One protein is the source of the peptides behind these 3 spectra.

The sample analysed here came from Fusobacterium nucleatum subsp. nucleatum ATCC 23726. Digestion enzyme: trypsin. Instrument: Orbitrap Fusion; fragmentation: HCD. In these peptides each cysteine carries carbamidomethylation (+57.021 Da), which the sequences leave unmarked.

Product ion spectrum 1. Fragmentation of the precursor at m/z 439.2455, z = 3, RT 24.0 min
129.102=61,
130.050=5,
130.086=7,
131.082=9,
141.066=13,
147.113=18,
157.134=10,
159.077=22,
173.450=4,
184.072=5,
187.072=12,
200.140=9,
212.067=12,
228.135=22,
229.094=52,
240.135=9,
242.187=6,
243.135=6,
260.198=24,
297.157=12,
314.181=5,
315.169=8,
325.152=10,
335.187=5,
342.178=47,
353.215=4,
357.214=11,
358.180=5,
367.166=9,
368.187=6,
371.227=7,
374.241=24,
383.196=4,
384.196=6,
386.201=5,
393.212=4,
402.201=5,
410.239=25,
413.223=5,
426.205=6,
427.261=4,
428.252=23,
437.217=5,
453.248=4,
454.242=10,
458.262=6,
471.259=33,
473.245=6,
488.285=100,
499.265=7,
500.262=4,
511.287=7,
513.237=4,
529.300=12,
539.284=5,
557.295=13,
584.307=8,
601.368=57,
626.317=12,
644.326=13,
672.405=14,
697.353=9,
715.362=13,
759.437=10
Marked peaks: 129.10 -> y1-H2O, 130.09 -> y1-NH3, 147.11 -> y1, 159.08 -> a2, 187.07 -> b2, 200.14 -> internal IN-CO, 228.14 -> internal IN, 229.09 -> internal NN, 242.19 -> y2-H2O, 243.14 -> internal LE, 260.20 -> y2, 297.16 -> b3-H2O, 315.17 -> b3, 342.18 -> internal INN, 357.21 -> y3-NH3, 371.23 -> internal EKL, 374.24 -> y3, 410.24 -> b4-H2O, 428.25 -> b4, 458.26 -> internal KLES, 471.26 -> y4-NH3, 488.29 -> y4, 529.30 -> a5, 539.28 -> b5-H2O, 557.30 -> b5, 601.37 -> y5, 626.32 -> b6-H2O, 644.33 -> b6, 672.41 -> y6, 697.35 -> b7-H2O, 715.36 -> b7, 759.44 -> y7
Top hit: GEKLESAINNLK (prob. 0.99)

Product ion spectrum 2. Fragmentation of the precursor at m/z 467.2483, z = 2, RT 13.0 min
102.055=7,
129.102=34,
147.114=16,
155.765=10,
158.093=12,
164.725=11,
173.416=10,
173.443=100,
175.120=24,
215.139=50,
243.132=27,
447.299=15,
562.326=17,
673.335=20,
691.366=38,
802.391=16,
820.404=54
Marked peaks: 102.06 -> imm(E), 129.10 -> y1-H2O, 147.11 -> y1, 215.14 -> a2, 243.13 -> b2, 447.30 -> y4, 562.33 -> y5, 691.37 -> y6, 802.39 -> y7-H2O, 820.40 -> y7
Top hit: IEEDKATK (prob. 0.99)

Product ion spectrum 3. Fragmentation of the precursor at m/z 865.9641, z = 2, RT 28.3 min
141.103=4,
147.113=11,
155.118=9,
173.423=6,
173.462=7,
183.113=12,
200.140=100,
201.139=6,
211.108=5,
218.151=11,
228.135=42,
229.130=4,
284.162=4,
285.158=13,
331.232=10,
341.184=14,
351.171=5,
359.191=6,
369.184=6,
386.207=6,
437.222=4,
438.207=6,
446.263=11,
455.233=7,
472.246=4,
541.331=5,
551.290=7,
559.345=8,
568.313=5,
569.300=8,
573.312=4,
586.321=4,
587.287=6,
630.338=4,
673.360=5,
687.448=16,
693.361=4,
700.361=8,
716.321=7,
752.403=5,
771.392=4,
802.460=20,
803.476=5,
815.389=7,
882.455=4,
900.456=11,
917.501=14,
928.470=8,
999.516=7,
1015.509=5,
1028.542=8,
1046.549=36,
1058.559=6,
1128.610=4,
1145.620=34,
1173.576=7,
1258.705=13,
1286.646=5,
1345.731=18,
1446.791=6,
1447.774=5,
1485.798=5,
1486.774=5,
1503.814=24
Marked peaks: 147.11 -> y1, 200.14 -> a2, 211.11 -> b2-NH3, 218.15 -> y2, 228.14 -> b2, 285.16 -> b3, 331.23 -> y3, 369.18 -> b4-NH3, 386.21 -> b4, 446.26 -> y4, 455.23 -> b5-H2O, 472.25 -> internal DDKL, 541.33 -> y5-H2O, 559.35 -> y5, 568.31 -> b6-H2O, 569.30 -> b6-NH3, 573.31 -> y10++, 586.32 -> b6, 673.36 -> y12++, 687.45 -> y6, 752.40 -> y14++, 802.46 -> y7, 900.46 -> y8-NH3, 917.50 -> y8, 1028.54 -> y9-H2O, 1046.55 -> y9, 1145.62 -> y10, 1258.71 -> y11, 1345.73 -> y12, 1446.79 -> y13, 1485.80 -> y14-H2O, 1486.77 -> y14-NH3, 1503.81 -> y14
Top hit: NIGTSLVEDDKLDLAK (prob. 0.99)

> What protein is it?
Phosphoglycerate kinase (pgk, Q8RFN7).

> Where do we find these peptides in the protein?
IEEDKATK (64-71), GEKLESAINNLK (96-107), NIGTSLVEDDKLDLAK (239-254).

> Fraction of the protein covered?
They cover 36 of 398 residues (9%).